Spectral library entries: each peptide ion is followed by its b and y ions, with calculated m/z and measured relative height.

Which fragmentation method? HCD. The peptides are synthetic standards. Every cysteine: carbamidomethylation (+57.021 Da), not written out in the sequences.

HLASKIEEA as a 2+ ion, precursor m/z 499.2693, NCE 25
{219.098, 10}[y2] {251.150, 85}[b2]
{322.187, 9}[b3] {325.703, 5}[b6^2]
{348.140, 8}[y3] {390.224, 17}[b7^2]
{454.745, 50}[b8^2] {537.314, 5}[b5]
{650.398, 14}[b6] {676.351, 13}[y6]
{747.388, 100}[y7] {779.441, 16}[b7]
{860.472, 36}[y8]

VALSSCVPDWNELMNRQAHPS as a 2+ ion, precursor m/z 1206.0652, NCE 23
{203.103, 6}[y2] {340.162, 8}[y3]
{411.199, 4}[y4] {618.292, 9}[b6]
{695.358, 3}[y6] {717.360, 14}[b7]
{809.401, 5}[y7] {847.889, 8}[y14^2]
{897.423, 6}[y15^2] {929.440, 14}[b9]
{940.442, 6}[y8] {977.438, 4}[y16^2]
{1020.954, 5}[y17^2] {1036.488, 4}[b18^2]
{1053.526, 4}[y9] {1064.470, 8}[y18^2]
{1105.017, 100}[b19^2] {1121.012, 5}[y19^2]
{1153.544, 9}[b20^2] {1156.531, 4}[y20^2]
{1358.604, 5}[b12] {1482.691, 21}[y12]
{1694.770, 33}[y14]

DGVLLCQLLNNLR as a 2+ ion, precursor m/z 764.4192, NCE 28
{173.056, 3}[b2] {175.119, 10}[y1]
{272.124, 79}[b3] {288.203, 9}[y2]
{385.208, 50}[b4] {402.246, 13}[y3]
{435.761, 1}[y7^2] {498.292, 19}[b5]
{515.777, 16}[y8^2] {516.289, 49}[y4]
{572.319, 8}[y9^2] {628.861, 16}[y10^2]
{629.373, 51}[y5] {658.323, 6}[b6]
{678.395, 2}[y11^2] {742.457, 25}[y6]
{786.381, 7}[b7] {870.516, 34}[y7]
{899.466, 11}[b8] {1012.550, 6}[b9]
{1030.546, 100}[y8] {1126.593, 5}[b10]
{1143.630, 52}[y9] {1240.635, 2}[b11]
{1256.714, 18}[y10] {1353.719, 2}[b12]

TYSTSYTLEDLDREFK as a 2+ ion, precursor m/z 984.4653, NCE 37
{147.113, 21}[y1] {265.118, 93}[b2]
{352.150, 43}[b3] {579.325, 95}[y4]
{694.352, 18}[y5] {807.436, 100}[y6]
{922.463, 67}[y7] {1051.505, 62}[y8]
{1164.589, 73}[y9] {1265.637, 94}[y10]
{1428.701, 48}[y11] {1515.733, 66}[y12]
{1703.812, 29}[y14]

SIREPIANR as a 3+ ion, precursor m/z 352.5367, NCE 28
{175.119, 35}[y1] {201.123, 2}[b2]
{243.637, 5}[b4^2] {285.672, 3}[y5^2]
{289.162, 10}[y2] {292.164, 26}[b5^2]
{357.224, 8}[b3] {360.199, 100}[y3]
{428.243, 22}[y7^2] {473.283, 12}[y4]
{484.785, 6}[y8^2] {486.267, 28}[b4]
{570.336, 4}[y5] {583.320, 30}[b5]
{696.404, 3}[b6]